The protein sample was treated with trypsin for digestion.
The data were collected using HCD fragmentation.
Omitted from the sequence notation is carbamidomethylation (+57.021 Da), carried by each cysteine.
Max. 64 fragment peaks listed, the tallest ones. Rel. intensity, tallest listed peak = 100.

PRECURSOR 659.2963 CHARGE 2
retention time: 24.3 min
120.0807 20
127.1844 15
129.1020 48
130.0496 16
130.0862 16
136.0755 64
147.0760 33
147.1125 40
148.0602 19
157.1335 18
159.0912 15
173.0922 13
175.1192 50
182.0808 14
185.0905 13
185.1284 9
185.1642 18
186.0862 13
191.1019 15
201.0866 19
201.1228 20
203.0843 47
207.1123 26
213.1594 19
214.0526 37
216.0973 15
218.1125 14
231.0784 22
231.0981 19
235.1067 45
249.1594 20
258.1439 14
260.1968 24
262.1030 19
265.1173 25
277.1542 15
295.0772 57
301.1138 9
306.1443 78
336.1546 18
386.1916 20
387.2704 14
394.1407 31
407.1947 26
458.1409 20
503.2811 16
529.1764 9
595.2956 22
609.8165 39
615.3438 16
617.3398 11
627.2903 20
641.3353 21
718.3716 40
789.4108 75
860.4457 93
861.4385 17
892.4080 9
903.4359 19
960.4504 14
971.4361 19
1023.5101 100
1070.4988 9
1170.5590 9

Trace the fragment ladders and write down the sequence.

For the precursor at m/z 659.2963 in charge state 2+, the neutral mass is 1316.578 Da.

y ions in order from the C-terminus, measured from water plus a proton (19.018):
y1 147.1125: +128.0947 = K
y2 260.1968: +113.0843 = L/I
y4 503.2811: +243.0843 = a gap that may be D + Q, or E + N, or G + W (this step gives no order)
y6 718.3716: +215.0905 = a gap that may be N + T, or Q + S (this step gives no order)
y7 789.4108: +71.0392 = A
y8 860.4457: +71.0349 = A
y9 1023.5101: +163.0644 = Y
How far from the last y ion to MH+? 294.08 = tentatively M(+15.99) + M(+15.99)

Take a proton (1.007) as the start and read the b series from the N-terminus:
b2 295.0772: +294.0699 = tentatively M(+15.99) + M(+15.99)
b3 458.1409: +163.0637 = Y
b4 529.1764: +71.0355 = A

What the steps support is <gap 294.0699>YAA<gap 215.0905><gap 243.0843>LK; they leave the rest open. Any L could be I.

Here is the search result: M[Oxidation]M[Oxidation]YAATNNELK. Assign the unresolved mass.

294.0699 = M[Oxidation]M[Oxidation] (calculated 294.071)
215.0905 = TN (calculated 215.091)
243.0843 = NE (calculated 243.086)
Total: 1316.574 Da calculated, 1316.578 Da from the precursor.

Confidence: 99%
Explained peaks: [(147.1125, "y1"), (260.1968, "y2"), (503.2811, "y4"), (718.3716, "y6"), (789.4108, "y7"), (860.4457, "y8"), (1023.5101, "y9"), (295.0772, "b2"), (458.1409, "b3"), (529.1764, "b4"), (129.1020, "y1-18"), (130.0862, "y1-17"), (231.0784, "b2-64"), (394.1407, "b3-64"), (627.2903, "precursor-64^2+"), (306.1443, "int(YAA)"), (407.1947, "int(YAAT)"), (136.0755, "imm Y")]